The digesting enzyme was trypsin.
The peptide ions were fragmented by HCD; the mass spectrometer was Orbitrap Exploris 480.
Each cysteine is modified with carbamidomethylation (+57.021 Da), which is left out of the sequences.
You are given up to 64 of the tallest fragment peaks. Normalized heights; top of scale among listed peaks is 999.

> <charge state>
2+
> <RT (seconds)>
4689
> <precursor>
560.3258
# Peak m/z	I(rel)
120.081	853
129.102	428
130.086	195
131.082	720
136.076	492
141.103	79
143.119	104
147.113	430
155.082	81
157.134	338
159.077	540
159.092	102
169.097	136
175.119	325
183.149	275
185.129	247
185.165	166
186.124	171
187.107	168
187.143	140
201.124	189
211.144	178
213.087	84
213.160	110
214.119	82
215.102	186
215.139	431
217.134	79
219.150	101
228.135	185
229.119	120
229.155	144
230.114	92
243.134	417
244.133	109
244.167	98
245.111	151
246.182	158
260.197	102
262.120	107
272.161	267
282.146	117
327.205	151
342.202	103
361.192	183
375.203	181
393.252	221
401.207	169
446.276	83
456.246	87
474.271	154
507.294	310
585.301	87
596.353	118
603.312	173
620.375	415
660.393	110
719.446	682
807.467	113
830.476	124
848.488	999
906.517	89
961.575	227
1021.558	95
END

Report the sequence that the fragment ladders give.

Precursor record: m/z 560.3258 | charge 2+ | neutral mass 1118.637 Da.

y series, C-terminal residue first, counted from water plus a proton (19.018):
y1 147.113: +128.095 = K
y2 246.182: +99.069 = V
y3 393.252: +147.070 = F
y4 507.294: +114.042 = N
y5 620.375: +113.081 = L/I
y6 719.446: +99.071 = V
y7 848.488: +129.042 = E
y8 961.575: +113.087 = L/I
Between the last y ion and the whole peptide (MH+): 158.07 = a gap that could be A + S, or G + T

b ladder, starting at 1.007 for a proton, read from the N-terminus:
b2 159.077: +158.070 = a gap that could be A + S, or G + T
b3 272.161: +113.084 = L/I
b4 401.207: +129.046 = E

From these steps alone: [158.070 Da]LEVLNFVK. Read L as L or I.

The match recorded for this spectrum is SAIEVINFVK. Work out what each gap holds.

SA accounts for the 158.070 gap (calc. 158.069).
Total: 1118.634 Da calculated, 1118.637 Da from the precursor.

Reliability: 0.99
Matched peaks: 147.113 y1, 246.182 y2, 393.252 y3, 507.294 y4, 620.375 y5, 719.446 y6, 848.488 y7, 961.575 y8, 159.077 b2, 272.161 b3, 401.207 b4, 129.102 y1-H2O, 130.086 y1-NH3, 229.155 y2-NH3, 830.476 y7-H2O, 131.082 a2, 244.167 a3, 157.134 internal-AI-CO, 185.129 internal-AI, 185.165 internal-VI-CO, 201.124 internal-EV-CO, 213.160 internal-VI, 215.139 internal-IE-CO, 228.135 internal-IN, 229.119 internal-EV, 243.134 internal-IE, 262.120 internal-NF, 327.205 internal-VIN, 342.202 internal-IEV, 375.203 internal-INF, 456.246 internal-EVIN, 474.271 internal-VINF, 120.081 imm F